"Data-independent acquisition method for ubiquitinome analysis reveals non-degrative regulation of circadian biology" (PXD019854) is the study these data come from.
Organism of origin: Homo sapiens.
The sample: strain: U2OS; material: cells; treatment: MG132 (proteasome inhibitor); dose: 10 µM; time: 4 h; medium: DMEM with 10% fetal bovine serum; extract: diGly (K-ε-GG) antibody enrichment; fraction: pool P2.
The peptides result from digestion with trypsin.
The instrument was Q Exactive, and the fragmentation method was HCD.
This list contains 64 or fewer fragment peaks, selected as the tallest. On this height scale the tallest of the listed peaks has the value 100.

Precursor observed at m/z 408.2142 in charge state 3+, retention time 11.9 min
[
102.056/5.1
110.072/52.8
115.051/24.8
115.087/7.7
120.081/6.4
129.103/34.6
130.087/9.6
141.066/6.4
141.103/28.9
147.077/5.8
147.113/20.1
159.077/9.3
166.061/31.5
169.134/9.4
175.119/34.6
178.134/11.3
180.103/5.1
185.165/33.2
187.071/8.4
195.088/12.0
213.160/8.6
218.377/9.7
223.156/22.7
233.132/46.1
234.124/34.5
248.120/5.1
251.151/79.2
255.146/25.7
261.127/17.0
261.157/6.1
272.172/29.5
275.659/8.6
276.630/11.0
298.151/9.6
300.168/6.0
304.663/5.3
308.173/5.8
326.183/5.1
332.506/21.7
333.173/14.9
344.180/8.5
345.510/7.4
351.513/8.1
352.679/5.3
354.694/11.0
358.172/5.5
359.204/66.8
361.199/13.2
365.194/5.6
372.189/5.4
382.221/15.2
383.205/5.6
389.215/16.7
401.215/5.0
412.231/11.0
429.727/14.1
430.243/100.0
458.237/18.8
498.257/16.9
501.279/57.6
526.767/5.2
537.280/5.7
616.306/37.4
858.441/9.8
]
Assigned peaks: imm(H) (110.07); internal GG (115.05); internal AS-H2O (141.07); internal AS (159.08); y1 (175.12); y3++ (180.10); internal DA (187.07); internal HG (195.09); a2 (223.16); b2 (251.15); y2-NH3 (255.15); y2 (272.17); internal GK[GG] (300.17); b3 (308.17); b6-H2O++ (352.68); internal K[GG]D (358.17); y3 (359.20); b4 (365.19); y4-H2O (412.23); y7++ (429.73); y4 (430.24); y8++ (458.24); y5 (501.28); y6 (616.31); y7 (858.44)
Proposed sequence: LHGGK[GG]DAASPR
Confidence: 99%
PTMs: a diglycine remnant of ubiquitin on K5
Intensity explained: 55%
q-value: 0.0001
Protein match: DNA topoisomerase 2-beta (TOP2B, Q02880)
Residues: 815-825
Organism: Homo sapiens